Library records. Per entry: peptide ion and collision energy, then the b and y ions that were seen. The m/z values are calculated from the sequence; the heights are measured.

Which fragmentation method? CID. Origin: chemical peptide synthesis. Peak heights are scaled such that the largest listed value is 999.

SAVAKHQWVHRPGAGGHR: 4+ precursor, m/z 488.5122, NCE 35
159.076,28 "b2+"
166.424,1 "y5+++"
175.119,19 "y1+"
185.103,4 "y3++"
185.431,4 "y6+++"
217.782,1 "y7+++"
229.142,1 "b5++"
249.133,3 "y5++"
258.145,24 "b3+"
303.496,5 "b8+++"
312.178,5 "y2+"
315.502,10 "y9+++"
326.170,9 "y7++"
329.182,12 "b4+"
348.525,2 "y10+++"
361.701,37 "b7++"
369.199,8 "y3+"
382.205,6 "b10+++"
404.220,16 "y8++"
426.221,21 "y4+"
434.239,25 "b11+++"
453.238,104 "y12+++"
454.741,54 "b8++"
457.277,72 "b5+"
466.590,89 "b12+++"
472.750,244 "y9++"
497.258,6 "y5+"
498.924,102 "y13+++"
504.275,30 "b9++"
509.276,7 "b14+++"
522.284,123 "y10++"
528.283,4 "b15+++"
541.622,105 "y14+++"
547.290,13 "b16+++"
554.279,18 "y6+"
565.301,598 "y15+++"
572.804,23 "b10++"
592.977,94 "b17+++"
594.336,33 "b6+"
598.324,999 "y16+++"
615.324,130 "y11++"
622.003,74 "y17+++"
651.332,43 "y7+"
679.353,30 "y12++"
699.381,1 "b12++"
722.394,11 "b7+"
727.892,2 "b13++"
747.882,43 "y13++"
791.921,4 "b15++"
807.433,1 "y8+"
820.432,13 "b16++"
847.448,1 "y15++"
1007.542,1 "b9+"
1043.561,1 "y10+"

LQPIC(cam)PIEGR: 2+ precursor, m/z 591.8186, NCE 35
175.119,1 "y1+"
232.140,8 "y2+"
242.150,192 "b2+"
286.164,1 "y5++"
339.203,3 "b3+"
361.183,4 "y3+"
366.179,7 "y6++"
422.721,1 "y7++"
452.287,21 "b4+"
471.247,999 "y8++"
474.267,2 "y4+"
535.277,9 "y9++"
571.320,43 "y5+"
612.317,16 "b5+"
709.370,1 "b6+"
731.350,73 "y6+"
822.454,2 "b7+"
844.435,9 "y7+"
941.487,771 "y8+"
951.497,7 "b8+"
1008.518,1 "b9+"
1069.546,1 "y9+"

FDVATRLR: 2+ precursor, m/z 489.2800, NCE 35
175.119,32 "y1+"
263.103,45 "b2+"
273.180,8 "y4++"
288.203,18 "y2+"
308.698,13 "y5++"
345.682,2 "b6++"
358.232,999 "y6++"
362.171,19 "b3+"
402.224,2 "b7++"
415.746,20 "y7++"
433.208,5 "b4+"
444.304,8 "y3+"
534.256,2 "b5+"
545.352,18 "y4+"
616.389,26 "y5+"
690.357,30 "b6+"
715.457,11 "y6+"
803.441,40 "b7+"
830.484,6 "y7+"

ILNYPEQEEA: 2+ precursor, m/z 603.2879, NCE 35
219.098,31 "y2+"
227.175,31 "b2+"
341.218,145 "b3+"
348.140,81 "y3+"
476.199,229 "y4+"
504.282,725 "b4+"
601.334,1 "b5+"
702.294,999 "y6+"
730.377,114 "b6+"
858.436,156 "b7+"
865.357,122 "y7+"
979.400,21 "y8+"
987.478,103 "b8+"
1092.484,4 "y9+"
1116.521,39 "b9+"

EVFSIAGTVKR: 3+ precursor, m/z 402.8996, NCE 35
152.111,1 "y2++"
175.119,19 "y1+"
201.645,4 "y3++"
229.118,21 "b2+"
252.169,14 "y4++"
280.679,109 "y5++"
303.214,2 "y2+"
316.198,999 "y6++"
372.740,318 "y7++"
376.187,1 "b3+"
416.256,752 "y8++"
463.219,1 "b4+"
489.790,479 "y9++"
539.324,3 "y10++"
560.352,9 "y5+"
576.303,10 "b5+"
631.389,7 "y6+"
647.340,2 "b6+"
704.361,1 "b7+"
831.505,2 "y8+"
978.573,2 "y9+"

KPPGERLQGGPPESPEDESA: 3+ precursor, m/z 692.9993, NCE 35
226.155,7 "b2+"
255.140,1 "b5++"
306.130,7 "y3+"
323.208,1 "b3+"
333.190,4 "b6++"
380.229,1 "b4+"
389.732,9 "b7++"
421.157,10 "y4+"
453.761,44 "b8++"
482.272,22 "b9++"
509.272,4 "b5+"
510.783,100 "b10++"
550.199,4 "y5+"
559.309,42 "b11++"
607.836,10 "b12++"
647.252,192 "y6+"
672.357,441 "b13++"
715.873,468 "b14++"
734.284,170 "y7+"
764.399,8 "b15++"
778.457,3 "b7+"
784.863,5 "y15++"
828.921,365 "b16++"
863.326,10 "y8+"
877.895,27 "y17++"
886.434,300 "b17++"
906.516,2 "b8+"
926.421,26 "y18++"
950.955,999 "b18++"
960.379,15 "y9+"
963.537,2 "b9+"
974.948,11 "y19++"
994.471,66 "b19++"
1020.559,2 "b10+"
1057.432,23 "y10+"
1114.453,5 "y11+"
1117.611,1 "b11+"
1171.475,14 "y12+"
1299.534,1 "y13+"
1412.618,1 "y14+"

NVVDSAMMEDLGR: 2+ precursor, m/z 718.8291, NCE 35
214.119,82 "b2+"
232.140,80 "y2+"
313.187,197 "b3+"
345.224,151 "y3+"
426.191,6 "y7++"
428.214,75 "b4+"
460.251,299 "y4+"
505.226,20 "y9++"
515.246,74 "b5+"
586.283,209 "b6+"
589.294,342 "y5+"
612.273,323 "y11++"
661.808,64 "y12++"
848.364,166 "b8+"
851.375,656 "y7+"
922.412,263 "y8+"
977.407,210 "b9+"
1009.444,284 "y9+"
1092.434,78 "b10+"
1124.471,829 "y10+"
1205.518,232 "b11+"
1223.539,999 "y11+"
1262.539,54 "b12+"

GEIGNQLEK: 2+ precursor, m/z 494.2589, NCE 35
147.113,31 "y1+"
187.071,163 "b2+"
259.153,2 "y4++"
276.155,86 "y2+"
300.155,180 "b3+"
316.174,1 "y5++"
357.177,55 "b4+"
389.239,53 "y3+"
401.227,999 "y7++"
465.748,10 "y8++"
471.220,35 "b5+"
517.298,38 "y4+"
599.278,30 "b6+"
631.341,125 "y5+"
688.362,941 "y6+"
712.362,51 "b7+"
801.446,482 "y7+"
841.405,166 "b8+"

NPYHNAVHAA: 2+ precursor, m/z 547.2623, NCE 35
161.092,7 "y2+"
212.103,20 "b2+"
298.151,141 "y3+"
313.638,9 "b5++"
360.183,79 "y7++"
375.166,66 "b3+"
397.219,61 "y4+"
441.714,373 "y8++"
467.220,588 "b8++"
490.241,336 "y9++"
502.738,999 "b9++"
512.225,202 "b4+"
582.299,105 "y6+"
626.268,65 "b5+"
697.305,40 "b6+"
719.358,269 "y7+"
796.374,233 "b7+"
882.422,57 "y8+"
933.433,22 "b8+"
1004.470,2 "b9+"

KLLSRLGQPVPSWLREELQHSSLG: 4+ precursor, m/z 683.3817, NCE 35
200.139,5 "b5+++"
237.834,9 "b6+++"
242.186,36 "b2+"
256.841,7 "b7+++"
276.155,22 "y3+"
299.527,28 "b8+++"
331.878,11 "b9+++"
355.270,33 "b3+"
356.247,21 "b6++"
363.187,19 "y4+"
364.901,13 "b10+++"
371.198,24 "y7++"
397.252,29 "b11+++"
423.558,24 "y11+++"
426.263,76 "b12+++"
435.719,18 "y8++"
442.302,35 "b4+"
448.787,200 "b8++"
485.584,30 "y12+++"
497.314,95 "b9++"
500.241,154 "y9++"
500.246,154 "y5+"
514.595,35 "y13+++"
525.984,36 "b14+++"
546.848,334 "b10++"
546.946,334 "y14+++"
578.291,69 "y10++"
595.374,83 "b11++"
598.404,98 "b5+"
612.320,110 "y16+++"
628.305,373 "y6+"
655.006,155 "y17+++"
664.046,148 "b17+++"
674.013,80 "y18+++"
701.741,129 "b18+++"
711.488,57 "b6+"
711.708,57 "y19+++"
731.930,23 "b13++"
741.389,66 "y7+"
744.427,467 "b19+++"
763.741,59 "y20+++"
768.509,202 "b7+"
771.389,90 "y13++"
788.472,62 "b14++"
790.113,181 "b20+++"
792.752,407 "y21+++"
819.915,999 "y14++"
848.134,121 "b22+++"
866.523,66 "b15++"
870.432,114 "y8+"
896.568,128 "b8+"
917.976,415 "y16++"
993.620,23 "b9+"
995.565,167 "b17++"
999.474,20 "y9+"
1010.516,30 "y18++"
1052.107,218 "b18++"
1092.689,40 "b10+"
1116.137,176 "b19++"
1155.575,17 "y10+"
1184.666,5 "b20++"
1188.625,10 "y21++"
1189.742,16 "b11+"
1268.659,12 "y11+"
1271.698,1 "b22++"
1276.774,15 "b12+"

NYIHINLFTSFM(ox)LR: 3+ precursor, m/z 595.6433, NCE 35
175.119,84 "y1+"
218.123,4 "y3++"
264.632,8 "b4++"
278.114,168 "b2+"
288.203,105 "y2+"
291.657,29 "y4++"
321.174,2 "b5++"
335.173,95 "y5++"
378.195,87 "b6++"
385.697,264 "y6++"
391.198,123 "b3+"
434.737,168 "b7++"
435.238,228 "y3+"
459.231,252 "y7++"
508.272,642 "b8++"
528.257,207 "b4+"
558.795,882 "b9++"
582.307,599 "y4+"
602.311,39 "b10++"
629.337,69 "y10++"
641.341,57 "b5+"
669.339,626 "y5+"
675.846,72 "b11++"
749.363,226 "b12++"
754.408,612 "y12++"
755.383,248 "b6+"
770.387,999 "y6+"
805.905,241 "b13++"
835.940,96 "y13++"
868.468,332 "b7+"
917.455,137 "y7+"
1015.536,207 "b8+"
1030.539,9 "y8+"
1116.584,35 "b9+"
1144.582,5 "y9+"
1203.616,13 "b10+"

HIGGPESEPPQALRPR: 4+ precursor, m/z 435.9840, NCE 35
126.079,1 "b2++"
143.429,1 "y3+++"
175.119,7 "y1+"
181.124,2 "y4+++"
183.100,1 "b4++"
214.640,1 "y3++"
231.627,26 "b5++"
247.489,3 "y6+++"
251.150,12 "b2+"
271.182,2 "y4++"
272.172,7 "y2+"
279.840,3 "y7+++"
296.148,104 "b6++"
306.701,4 "y5++"
308.172,4 "b3+"
312.191,262 "y8+++"
339.664,49 "b7++"
365.193,144 "b4+"
370.730,6 "y6++"
384.216,118 "y10+++"
404.185,152 "b8++"
419.256,63 "y7++"
427.230,727 "y11+++"
452.712,6 "b9++"
459.581,9 "y12+++"
462.246,5 "b5+"
467.783,999 "y8++"
478.588,3 "y13+++"
490.588,4 "b14+++"
497.595,4 "y14+++"
501.238,2 "b10++"
522.939,11 "b15+++"
532.304,160 "y9++"
535.290,4 "y15+++"
565.267,2 "b11++"
575.820,260 "y10++"
591.289,112 "b6+"
600.786,5 "b12++"
612.394,19 "y5+"
640.341,10 "y11++"
657.328,4 "b13++"
678.321,25 "b7+"
717.378,3 "y13++"
735.378,1 "b14++"
740.453,2 "y6+"
745.889,1 "y14++"
802.431,1 "y15++"
807.363,32 "b8+"